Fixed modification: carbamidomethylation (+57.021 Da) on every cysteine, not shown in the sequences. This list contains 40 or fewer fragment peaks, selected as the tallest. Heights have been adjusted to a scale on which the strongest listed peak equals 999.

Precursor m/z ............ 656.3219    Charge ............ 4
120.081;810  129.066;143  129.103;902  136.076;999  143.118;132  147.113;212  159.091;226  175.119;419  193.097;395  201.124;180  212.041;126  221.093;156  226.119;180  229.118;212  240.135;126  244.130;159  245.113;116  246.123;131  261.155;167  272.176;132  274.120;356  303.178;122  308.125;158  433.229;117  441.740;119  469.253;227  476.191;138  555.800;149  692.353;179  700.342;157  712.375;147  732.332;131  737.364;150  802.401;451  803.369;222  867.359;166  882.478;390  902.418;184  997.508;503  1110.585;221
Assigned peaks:
- 147.113: y1
- 261.155: y2
- 469.253: y4
- 712.375: y6
- 882.478: y8
- 441.740: y8++
- 997.508: y9
- 1110.585: y10
- 555.800: y10++
- 692.353: y12++
- 802.401: y14++
- 129.103: y1-H2O
- 244.130: y2-NH3
- 433.229: y8-NH3++
- 240.135: b2-NH3
- 120.081: b2-H2O++
- 193.097: internal GY-CO
- 201.124: internal ID-CO
- 221.093: internal GY
- 229.118: internal ID
- 246.123: internal SW-CO
- 274.120: internal SW
- 308.125: internal GYS
- 136.076: imm(Y)
- 159.091: imm(W)
Potential peptides:
* QKEQFSDGVGYSWIDGLKDHANK, 90%
Explained intensity: 75%
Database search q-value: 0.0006
Measured neutral mass: 2621.258 Da
Residues whose order the peaks leave open: Q1-V9, G10-Y11, S12-W13, G16-L17, K18-D19, H20-A21

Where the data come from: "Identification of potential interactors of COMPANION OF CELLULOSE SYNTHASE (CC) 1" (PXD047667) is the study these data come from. The biological material was derived from Arabidopsis thaliana. Conditions of this sample: material: seedlings; time: 10 days growth; medium: liquid half-strength Murashige and Skoog with 1% sucrose; extract: microsomal fraction, anti-GFP immunoprecipitation. Digested with trypsin. Mass spectrometer Q Exactive HF, fragmentation HCD.